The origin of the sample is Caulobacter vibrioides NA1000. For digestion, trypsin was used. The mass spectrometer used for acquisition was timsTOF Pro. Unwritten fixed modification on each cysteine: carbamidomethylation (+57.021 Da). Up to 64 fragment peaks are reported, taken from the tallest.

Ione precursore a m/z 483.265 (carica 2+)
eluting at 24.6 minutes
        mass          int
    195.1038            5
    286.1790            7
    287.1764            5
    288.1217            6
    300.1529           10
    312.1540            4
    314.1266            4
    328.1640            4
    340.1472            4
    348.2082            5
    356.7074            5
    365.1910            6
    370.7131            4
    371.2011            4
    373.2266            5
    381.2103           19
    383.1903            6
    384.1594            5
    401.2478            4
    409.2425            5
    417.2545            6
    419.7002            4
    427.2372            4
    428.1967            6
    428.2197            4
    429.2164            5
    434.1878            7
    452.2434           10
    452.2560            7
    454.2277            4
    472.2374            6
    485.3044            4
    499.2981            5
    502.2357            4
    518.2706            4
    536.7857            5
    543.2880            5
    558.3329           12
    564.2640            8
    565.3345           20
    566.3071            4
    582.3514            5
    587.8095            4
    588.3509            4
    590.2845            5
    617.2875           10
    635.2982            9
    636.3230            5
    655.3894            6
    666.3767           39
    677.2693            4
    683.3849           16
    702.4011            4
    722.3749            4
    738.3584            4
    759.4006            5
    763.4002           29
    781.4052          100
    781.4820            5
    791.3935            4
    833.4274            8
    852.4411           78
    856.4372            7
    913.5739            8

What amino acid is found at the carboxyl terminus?
It is lysine (K).

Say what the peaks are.
y3 381.2103, y4 452.2434, y5 565.3345, y6 666.3767, y7 781.4052, y8 852.4411, b3 300.1529, y7-H2O 763.4002, b4-H2O 383.1903

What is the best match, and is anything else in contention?
LADTLAYAK (99%)

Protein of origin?
Arabinose-5-phosphate isomerase (CCNA_02346, A0A0H3CA79), residues 106 to 114.

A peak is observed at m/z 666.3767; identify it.
m/z: 666.3767 | Ion: y6 | Description: the last 6 residues (TLAYAK), charge 1+